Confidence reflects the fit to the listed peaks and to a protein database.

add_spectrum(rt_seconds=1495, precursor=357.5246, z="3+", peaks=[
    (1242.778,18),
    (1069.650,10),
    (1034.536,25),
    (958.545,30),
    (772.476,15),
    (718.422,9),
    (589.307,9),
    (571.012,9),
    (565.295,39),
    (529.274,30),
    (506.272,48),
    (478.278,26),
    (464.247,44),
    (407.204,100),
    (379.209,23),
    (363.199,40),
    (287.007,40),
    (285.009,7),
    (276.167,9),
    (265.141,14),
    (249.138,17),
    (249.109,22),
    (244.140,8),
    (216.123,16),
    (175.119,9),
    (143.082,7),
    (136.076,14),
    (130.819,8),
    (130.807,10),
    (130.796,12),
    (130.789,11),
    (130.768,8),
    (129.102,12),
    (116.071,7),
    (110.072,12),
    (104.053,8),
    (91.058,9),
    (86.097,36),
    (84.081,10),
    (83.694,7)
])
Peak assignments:
y1+ 175.119
y2+ 276.167
y3+ 363.199
y4+ 464.247
y5+ 565.295
b2+ 244.140
b3+ 407.204
b4+ 506.272
b5-H2O+ 589.307
a3+ 379.209
a4+ 478.278
imm(Y) 136.076
Interpretation: RSYVTTSTR - confident
Molecular formula: C44H75N15O16
Calculated mass: 1069.5516 Da
Precursor error: +0.3 ppm
Share of listed intensity explained: 47%
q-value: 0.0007
Organism: Homo sapiens
Measured neutral mass: 1069.552 Da

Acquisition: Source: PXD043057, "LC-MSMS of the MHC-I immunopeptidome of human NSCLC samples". The sample was taken from Homo sapiens. Conditions of this sample: material: lung tumor tissue; clinical group: non-small cell lung carcinoma; extract: MHC class I immunoprecipitation (W6/32), eluted peptides. Peptides analyzed as is, no protease digest. Measurements were performed with orbitrap as the instrument.